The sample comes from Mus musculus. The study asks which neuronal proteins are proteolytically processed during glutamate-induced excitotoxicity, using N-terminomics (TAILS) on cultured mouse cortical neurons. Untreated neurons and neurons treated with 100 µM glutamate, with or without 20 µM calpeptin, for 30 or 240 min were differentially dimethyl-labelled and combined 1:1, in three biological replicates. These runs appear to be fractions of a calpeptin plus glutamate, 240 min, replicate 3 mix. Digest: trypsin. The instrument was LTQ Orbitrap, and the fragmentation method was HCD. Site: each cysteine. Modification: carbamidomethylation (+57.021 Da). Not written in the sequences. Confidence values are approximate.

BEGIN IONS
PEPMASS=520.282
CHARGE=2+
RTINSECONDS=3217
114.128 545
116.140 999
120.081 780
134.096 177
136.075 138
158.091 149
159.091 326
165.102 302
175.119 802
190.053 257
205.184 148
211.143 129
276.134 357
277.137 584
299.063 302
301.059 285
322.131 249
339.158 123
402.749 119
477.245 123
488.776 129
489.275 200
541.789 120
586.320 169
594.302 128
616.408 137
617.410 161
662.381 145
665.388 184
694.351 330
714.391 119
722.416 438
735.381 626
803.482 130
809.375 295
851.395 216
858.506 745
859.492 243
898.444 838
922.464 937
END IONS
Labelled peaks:
114.13 → a1
136.08 → immonium Y
158.09 → y1-17
175.12 → y1
477.25 → y4-17
735.38 → y7
898.44 → y8
Putative IDs:
  [+28.0313]-LYPGSVYGR	40%